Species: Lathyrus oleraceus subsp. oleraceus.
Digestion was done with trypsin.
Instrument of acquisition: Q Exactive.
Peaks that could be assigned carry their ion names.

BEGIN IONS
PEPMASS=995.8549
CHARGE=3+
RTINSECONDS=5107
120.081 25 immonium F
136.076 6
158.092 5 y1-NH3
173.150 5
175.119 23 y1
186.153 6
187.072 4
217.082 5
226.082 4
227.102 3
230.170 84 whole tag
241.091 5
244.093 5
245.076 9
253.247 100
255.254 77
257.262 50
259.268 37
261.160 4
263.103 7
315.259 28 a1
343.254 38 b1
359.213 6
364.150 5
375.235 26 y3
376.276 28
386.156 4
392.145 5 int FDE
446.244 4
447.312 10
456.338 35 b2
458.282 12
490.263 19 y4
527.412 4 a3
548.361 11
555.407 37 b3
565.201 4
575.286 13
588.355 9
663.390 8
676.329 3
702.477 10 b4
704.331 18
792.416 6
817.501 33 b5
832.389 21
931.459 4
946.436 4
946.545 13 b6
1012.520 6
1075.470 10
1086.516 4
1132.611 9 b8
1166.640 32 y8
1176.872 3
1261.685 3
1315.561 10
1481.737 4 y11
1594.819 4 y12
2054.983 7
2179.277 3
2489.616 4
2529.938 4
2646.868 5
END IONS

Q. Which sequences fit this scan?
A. {"[+229.1629]-ILVFDEADQMLAEDGFK[+229.1629]DDSLR": "90%"}

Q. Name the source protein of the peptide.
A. RNA helicase (KIW84_062095, A0A9D5A7U9, Pisum sativum), residues 227 to 248.

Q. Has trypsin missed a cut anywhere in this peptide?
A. Yes; the enzyme missed 1, after K17.